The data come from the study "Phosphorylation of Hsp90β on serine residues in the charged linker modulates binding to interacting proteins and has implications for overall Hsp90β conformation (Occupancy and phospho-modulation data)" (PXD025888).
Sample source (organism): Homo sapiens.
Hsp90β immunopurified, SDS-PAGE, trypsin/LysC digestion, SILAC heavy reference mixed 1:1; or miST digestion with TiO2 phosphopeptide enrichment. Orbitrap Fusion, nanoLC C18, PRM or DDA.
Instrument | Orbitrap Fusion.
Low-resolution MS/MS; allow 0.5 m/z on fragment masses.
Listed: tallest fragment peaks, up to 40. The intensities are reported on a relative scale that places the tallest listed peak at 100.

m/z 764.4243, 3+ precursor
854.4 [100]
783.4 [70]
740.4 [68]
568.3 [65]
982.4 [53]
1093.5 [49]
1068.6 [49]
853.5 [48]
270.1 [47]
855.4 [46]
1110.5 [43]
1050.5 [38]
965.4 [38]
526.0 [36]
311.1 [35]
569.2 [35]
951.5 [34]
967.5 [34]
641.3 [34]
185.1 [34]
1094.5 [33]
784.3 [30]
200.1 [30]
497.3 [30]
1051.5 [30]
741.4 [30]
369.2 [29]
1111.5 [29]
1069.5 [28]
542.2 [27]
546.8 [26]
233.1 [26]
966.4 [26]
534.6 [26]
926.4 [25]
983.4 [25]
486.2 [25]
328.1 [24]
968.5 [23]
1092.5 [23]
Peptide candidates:
#1 K[+8.0142]YLEVVLNTLQQASQAQVDK[+8.0142] 0.99
PTMs: a heavy SILAC label on K1 and a heavy SILAC label on K20 | Bond coverage: 14 of 19 | Protein: Importin subunit beta-1 (KPNB1, Q14974) | Position in protein: 730-749 | Species: Homo sapiens | Measured neutral mass: 2290.251 Da | Order not fixed by the main ion series: K1-E4, S14-Q15, D19-K20
Labelled peaks: 854.4 = y8, 783.4 = y7, 740.4 = b6, 568.3 = y5, 982.4 = y9, 1068.6 = b9, 853.5 = b7, 270.1 = y2, 855.4 = y8 13C, 1110.5 = y10, 967.5 = b8, 641.3 = b5, 185.1 = y3 2+, 784.3 = y7 13C, 497.3 = y4, 741.4 = b6 13C, 369.2 = y3, 1111.5 = y10 13C, 1069.5 = b9 13C, 542.2 = b4, 546.8 = y10-H2O 2+, 534.6 = b9 2+, 983.4 = y9 13C, 968.5 = b8 13C, 1092.5 = y10-H2O